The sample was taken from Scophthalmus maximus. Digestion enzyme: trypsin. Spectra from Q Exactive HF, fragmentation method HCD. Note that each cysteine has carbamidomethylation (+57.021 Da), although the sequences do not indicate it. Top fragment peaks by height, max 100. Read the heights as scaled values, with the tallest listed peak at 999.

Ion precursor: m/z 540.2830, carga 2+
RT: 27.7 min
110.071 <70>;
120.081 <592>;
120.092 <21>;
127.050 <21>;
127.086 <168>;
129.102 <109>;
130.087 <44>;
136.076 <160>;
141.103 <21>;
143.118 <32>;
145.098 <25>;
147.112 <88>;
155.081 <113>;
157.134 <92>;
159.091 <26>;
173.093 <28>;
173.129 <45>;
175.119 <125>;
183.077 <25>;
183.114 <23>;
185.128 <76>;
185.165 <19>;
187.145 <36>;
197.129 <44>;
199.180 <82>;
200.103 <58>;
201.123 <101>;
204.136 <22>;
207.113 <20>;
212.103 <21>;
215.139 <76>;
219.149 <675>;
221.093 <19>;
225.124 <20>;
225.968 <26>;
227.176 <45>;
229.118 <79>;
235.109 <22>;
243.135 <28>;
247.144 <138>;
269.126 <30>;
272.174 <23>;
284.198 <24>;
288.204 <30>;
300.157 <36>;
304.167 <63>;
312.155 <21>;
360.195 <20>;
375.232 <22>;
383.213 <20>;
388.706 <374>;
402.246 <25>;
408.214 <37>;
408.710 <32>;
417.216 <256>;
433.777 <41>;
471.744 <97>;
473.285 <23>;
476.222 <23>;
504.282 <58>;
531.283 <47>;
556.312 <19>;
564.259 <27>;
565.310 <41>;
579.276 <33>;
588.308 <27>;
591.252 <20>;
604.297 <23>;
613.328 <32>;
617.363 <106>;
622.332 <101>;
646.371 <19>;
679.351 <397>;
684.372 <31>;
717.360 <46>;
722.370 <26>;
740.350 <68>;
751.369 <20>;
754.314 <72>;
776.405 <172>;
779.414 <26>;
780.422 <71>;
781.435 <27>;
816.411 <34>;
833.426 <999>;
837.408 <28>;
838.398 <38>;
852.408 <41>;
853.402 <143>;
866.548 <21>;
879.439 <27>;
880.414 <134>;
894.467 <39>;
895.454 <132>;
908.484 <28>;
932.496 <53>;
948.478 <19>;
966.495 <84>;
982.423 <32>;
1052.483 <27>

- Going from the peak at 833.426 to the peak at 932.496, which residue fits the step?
  The gap amounts to 99.070; the matching residue is valine (V) at residue mass 99.068.

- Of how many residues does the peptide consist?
  Residue count: 10.

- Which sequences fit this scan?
  FVGPGGYNLR
P(correct): 99%

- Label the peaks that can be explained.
  120.081,Imm-F
127.086,internal GP-28
136.076,Imm-Y
155.081,internal GP
175.119,y1
212.103,internal GPG
219.149,a2
221.093,internal GY
247.144,b2
269.126,internal GPGG
288.204,y2
304.167,b3
388.706,y7(2+)
402.246,y3
417.216,y8(2+)
531.283,parent-18(2+)
565.310,y4
622.332,y5
679.351,y6
776.405,y7
833.426,y8
932.496,y9
Likely interfering peptide: LANYLETVR, 2+, precursor 539.80. Ions: b2 185.128, y3 375.232, y4 504.282, y5 617.363, y6 780.422, y7 894.467